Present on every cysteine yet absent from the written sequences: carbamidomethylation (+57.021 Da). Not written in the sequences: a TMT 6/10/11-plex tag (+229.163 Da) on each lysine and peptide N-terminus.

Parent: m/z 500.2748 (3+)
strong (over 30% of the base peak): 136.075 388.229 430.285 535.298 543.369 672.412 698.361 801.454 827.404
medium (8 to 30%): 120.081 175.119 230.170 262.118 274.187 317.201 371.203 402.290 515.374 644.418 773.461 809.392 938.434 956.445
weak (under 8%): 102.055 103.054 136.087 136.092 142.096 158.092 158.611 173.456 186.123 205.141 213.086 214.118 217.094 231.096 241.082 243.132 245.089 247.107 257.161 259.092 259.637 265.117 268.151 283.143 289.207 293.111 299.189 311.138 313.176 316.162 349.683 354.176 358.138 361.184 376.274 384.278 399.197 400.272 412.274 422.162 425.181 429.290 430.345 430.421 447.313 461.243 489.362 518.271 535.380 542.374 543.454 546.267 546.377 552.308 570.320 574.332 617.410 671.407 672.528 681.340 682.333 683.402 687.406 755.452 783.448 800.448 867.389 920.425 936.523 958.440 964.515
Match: SLLEEYFNVR, confident
Modified residues: only the fixed ones | Formula: C66[13C]4H108N15[15N]O20 | Monoisotopic mass: 1497.8030 Da | Mass error: -0.3 ppm | Matched intensity: 89% | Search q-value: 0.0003 | Precursor neutral mass: 1497.803 Da | Order taken from the database: none
Explained peaks:
m/z 102.055: imm. E
m/z 120.081: imm. F
m/z 136.075: imm. Y
m/z 158.092: y1-NH3
m/z 175.119: y1
m/z 186.123: internal NV-CO
m/z 214.118: internal NV
m/z 230.170: intact tag
m/z 231.096: internal EE-CO
m/z 241.082: internal EE-H2O
m/z 243.132: internal LE
m/z 257.161: y2-NH3
m/z 259.092: internal EE
m/z 259.637: y4-NH3++
m/z 262.118: internal FN
m/z 265.117: internal EY-CO
m/z 268.151: y4++
m/z 274.187: y2
m/z 283.143: internal YF-CO
m/z 289.207: a1
m/z 293.111: internal EY
m/z 311.138: internal YF
m/z 317.201: b1
m/z 349.683: y5++
m/z 361.184: internal FNV
m/z 371.203: y3-NH3
m/z 388.229: y3
m/z 402.290: a2
m/z 412.274: b2-H2O
m/z 425.181: internal YFN
m/z 430.285: b2
m/z 515.374: a3
m/z 518.271: y4-NH3
m/z 535.298: y4
m/z 543.369: b3
m/z 644.418: a4
m/z 672.412: b4
m/z 681.340: y5-NH3
m/z 698.361: y5
m/z 773.461: a5
m/z 783.448: b5-H2O
m/z 801.454: b5
m/z 809.392: y6-H2O
m/z 827.404: y6
m/z 936.523: a6
m/z 938.434: y7-H2O
m/z 956.445: y7
m/z 964.515: b6

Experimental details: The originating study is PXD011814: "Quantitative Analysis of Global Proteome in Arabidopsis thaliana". The sample was prepared from Arabidopsis thaliana. Sample conditions: material: seedling. Proteolysis: trypsin. Tandem mass spectra were obtained on Q Exactive by means of HCD fragmentation.